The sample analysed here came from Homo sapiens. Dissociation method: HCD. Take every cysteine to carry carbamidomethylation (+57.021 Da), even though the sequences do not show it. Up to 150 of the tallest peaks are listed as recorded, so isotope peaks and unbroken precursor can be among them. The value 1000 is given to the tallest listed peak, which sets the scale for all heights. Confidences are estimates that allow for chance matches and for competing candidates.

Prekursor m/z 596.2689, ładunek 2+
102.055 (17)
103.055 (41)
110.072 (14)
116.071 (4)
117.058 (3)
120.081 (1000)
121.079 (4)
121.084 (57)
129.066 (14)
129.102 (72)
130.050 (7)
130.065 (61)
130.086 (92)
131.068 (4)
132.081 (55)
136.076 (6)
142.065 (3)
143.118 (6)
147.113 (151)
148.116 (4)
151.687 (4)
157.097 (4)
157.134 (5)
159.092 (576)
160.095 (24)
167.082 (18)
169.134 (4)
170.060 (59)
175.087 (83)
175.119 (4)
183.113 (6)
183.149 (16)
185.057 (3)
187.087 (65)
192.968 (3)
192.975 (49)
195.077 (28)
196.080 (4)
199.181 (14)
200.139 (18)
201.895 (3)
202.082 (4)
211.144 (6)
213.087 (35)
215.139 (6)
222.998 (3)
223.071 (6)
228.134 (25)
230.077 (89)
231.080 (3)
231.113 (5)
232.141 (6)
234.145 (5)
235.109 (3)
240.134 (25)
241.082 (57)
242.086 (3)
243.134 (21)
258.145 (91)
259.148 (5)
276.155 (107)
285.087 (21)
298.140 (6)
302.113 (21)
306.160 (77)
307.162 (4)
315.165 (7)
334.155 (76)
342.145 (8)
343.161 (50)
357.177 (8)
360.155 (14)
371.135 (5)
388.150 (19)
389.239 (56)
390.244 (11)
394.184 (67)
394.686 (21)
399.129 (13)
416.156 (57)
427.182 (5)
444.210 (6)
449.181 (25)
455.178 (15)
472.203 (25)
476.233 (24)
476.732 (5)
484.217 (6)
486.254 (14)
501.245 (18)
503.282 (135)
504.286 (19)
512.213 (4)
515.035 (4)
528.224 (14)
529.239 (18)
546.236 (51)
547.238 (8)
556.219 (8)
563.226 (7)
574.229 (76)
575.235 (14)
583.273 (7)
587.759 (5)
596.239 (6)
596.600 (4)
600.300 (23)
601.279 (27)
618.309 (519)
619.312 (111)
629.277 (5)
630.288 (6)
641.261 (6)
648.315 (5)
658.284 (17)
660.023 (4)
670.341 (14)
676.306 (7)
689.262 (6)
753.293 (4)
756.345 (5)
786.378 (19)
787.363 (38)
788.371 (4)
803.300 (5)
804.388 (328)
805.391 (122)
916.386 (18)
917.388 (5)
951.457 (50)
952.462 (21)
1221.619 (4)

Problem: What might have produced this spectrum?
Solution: (-17.03)-QEFWDNLEK
Probability: 0.99

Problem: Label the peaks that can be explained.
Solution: {"147.113": "y1", "276.155": "y2", "389.239": "y3", "503.282": "y4", "618.309": "y5", "804.388": "y6", "951.457": "y7", "476.233": "y7++", "241.082": "b2", "388.150": "b3", "574.229": "b4", "689.262": "b5", "803.300": "b6", "916.386": "b7", "129.102": "y1-H2O", "130.086": "y1-NH3", "258.145": "y2-H2O", "486.254": "y4-NH3", "600.300": "y5-H2O", "601.279": "y5-NH3", "786.378": "y6-H2O", "787.363": "y6-NH3", "394.184": "y6-NH3++", "223.071": "b2-H2O", "556.219": "b4-H2O", "213.087": "a2", "360.155": "a3", "546.236": "a4", "587.759": "p-NH3++", "200.139": "NL-CO internal", "202.082": "DN-CO internal", "215.139": "LE-CO internal", "228.134": "NL internal", "230.077": "DN internal", "243.134": "LE internal", "302.113": "WD internal", "306.160": "FW-CO internal", "334.155": "FW internal", "343.161": "DNL internal", "357.177": "NLE internal", "416.156": "WDN internal", "449.181": "FWD internal", "472.203": "DNLE internal", "529.239": "WDNL internal", "563.226": "FWDN internal", "102.055": "imm. E", "120.081": "imm. F", "159.092": "imm. W", "121.084": "imm. F M+1", "148.116": "y1 M+1", "160.095": "imm. W M+1", "231.080": "DN internal M+1", "242.086": "b2 M+1", "259.148": "y2-H2O M+1", "307.162": "FW-CO internal M+1", "390.244": "y3 M+1", "394.686": "y6-NH3++ M+1", "476.732": "y7++ M+1", "504.286": "y4 M+1", "547.238": "a4 M+1", "575.235": "b4 M+1", "619.312": "y5 M+1", "788.371": "y6-NH3 M+1", "805.391": "y6 M+1", "917.388": "b7 M+1", "952.462": "y7 M+1"}

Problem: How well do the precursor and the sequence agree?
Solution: Referenced to the computed m/z of 596.2695, the error is -1.0 ppm.

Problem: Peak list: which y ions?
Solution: y1, y2, y3, y4, y5, y6 and y7.

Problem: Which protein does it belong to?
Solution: Apolipoprotein A-I (APOA1, P02647), residues 93 to 101.

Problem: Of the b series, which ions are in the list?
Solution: b2, b3, b4, b5, b6 and b7.